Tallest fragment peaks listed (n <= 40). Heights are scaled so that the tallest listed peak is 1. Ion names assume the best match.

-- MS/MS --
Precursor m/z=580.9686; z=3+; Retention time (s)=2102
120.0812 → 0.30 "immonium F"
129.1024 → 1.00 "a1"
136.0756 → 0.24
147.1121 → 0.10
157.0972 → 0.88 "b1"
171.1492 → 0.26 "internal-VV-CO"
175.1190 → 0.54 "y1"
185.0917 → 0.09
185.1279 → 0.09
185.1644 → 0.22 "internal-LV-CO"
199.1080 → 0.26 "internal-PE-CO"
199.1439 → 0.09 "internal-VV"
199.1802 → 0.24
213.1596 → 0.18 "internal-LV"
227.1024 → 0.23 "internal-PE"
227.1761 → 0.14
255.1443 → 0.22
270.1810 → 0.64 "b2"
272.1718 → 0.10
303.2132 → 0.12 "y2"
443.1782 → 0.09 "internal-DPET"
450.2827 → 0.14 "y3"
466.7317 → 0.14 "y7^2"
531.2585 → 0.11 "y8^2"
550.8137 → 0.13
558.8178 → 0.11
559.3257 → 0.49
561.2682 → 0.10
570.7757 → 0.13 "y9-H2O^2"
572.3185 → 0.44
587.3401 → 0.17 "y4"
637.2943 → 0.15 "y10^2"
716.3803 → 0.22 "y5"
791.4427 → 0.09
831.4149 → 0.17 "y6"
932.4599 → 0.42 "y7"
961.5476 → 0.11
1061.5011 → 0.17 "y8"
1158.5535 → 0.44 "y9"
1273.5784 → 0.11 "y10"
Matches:
1) (+43.01)-LLVVDPETDEHFKR, 99%
Mods: carbamylation on the N-terminus
Molecular formula: C77H121N21O25
Calculated monoisotopic mass: 1739.8842 Da
Precursor error: -0.2 ppm
Explained intensity: 73%
Cleavages seen: 12 of 13
Measured neutral mass: 1739.884 Da
Order taken from the database: none

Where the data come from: Sample: Homo sapiens. Recorded for this sample: material: lung tissue; clinical group: lung squamous cell carcinoma tumor; method: label-free LC-MS/MS, Q Exactive, basic reversed-phase fractionation; fraction: bRPLC fraction 11. Proteolytic enzyme: trypsin. Spectra were acquired by HCD fragmentation.